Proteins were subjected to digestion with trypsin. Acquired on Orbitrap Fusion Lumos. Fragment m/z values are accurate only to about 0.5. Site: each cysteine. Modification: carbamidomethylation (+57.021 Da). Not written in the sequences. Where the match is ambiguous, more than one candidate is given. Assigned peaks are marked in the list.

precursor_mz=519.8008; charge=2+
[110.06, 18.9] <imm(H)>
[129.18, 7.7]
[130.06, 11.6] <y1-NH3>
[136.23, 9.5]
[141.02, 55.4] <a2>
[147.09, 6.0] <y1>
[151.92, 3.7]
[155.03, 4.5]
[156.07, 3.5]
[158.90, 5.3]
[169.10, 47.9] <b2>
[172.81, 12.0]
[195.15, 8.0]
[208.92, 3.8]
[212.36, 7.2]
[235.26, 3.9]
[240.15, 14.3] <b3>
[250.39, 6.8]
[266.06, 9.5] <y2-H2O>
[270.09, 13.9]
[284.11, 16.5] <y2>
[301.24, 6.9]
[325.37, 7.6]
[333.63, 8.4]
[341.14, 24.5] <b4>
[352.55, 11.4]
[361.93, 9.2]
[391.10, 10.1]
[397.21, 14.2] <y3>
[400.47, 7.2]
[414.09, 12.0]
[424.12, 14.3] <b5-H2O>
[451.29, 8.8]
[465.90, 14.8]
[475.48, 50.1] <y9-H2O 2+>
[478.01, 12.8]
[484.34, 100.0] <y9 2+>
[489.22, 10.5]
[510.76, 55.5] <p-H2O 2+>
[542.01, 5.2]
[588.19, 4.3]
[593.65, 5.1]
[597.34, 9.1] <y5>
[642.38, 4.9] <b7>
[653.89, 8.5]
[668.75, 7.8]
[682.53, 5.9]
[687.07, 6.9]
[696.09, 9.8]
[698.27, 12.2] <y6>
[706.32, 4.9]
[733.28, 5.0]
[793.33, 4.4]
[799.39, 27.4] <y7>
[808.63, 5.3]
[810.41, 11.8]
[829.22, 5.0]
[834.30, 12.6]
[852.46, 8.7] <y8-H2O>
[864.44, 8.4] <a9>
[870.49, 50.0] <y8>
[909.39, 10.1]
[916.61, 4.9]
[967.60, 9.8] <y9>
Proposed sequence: APATTSILHK
Probability correct: 99%
Other contenders: none found
Formula: C46H79N13O14
Calculated monoisotopic mass: 1037.5869 Da
Precursor mass error: +0.1 ppm
Explained intensity: 64%
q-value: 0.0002
Precursor neutral mass: 1037.587 Da
Stretches of unproven order: S6-I7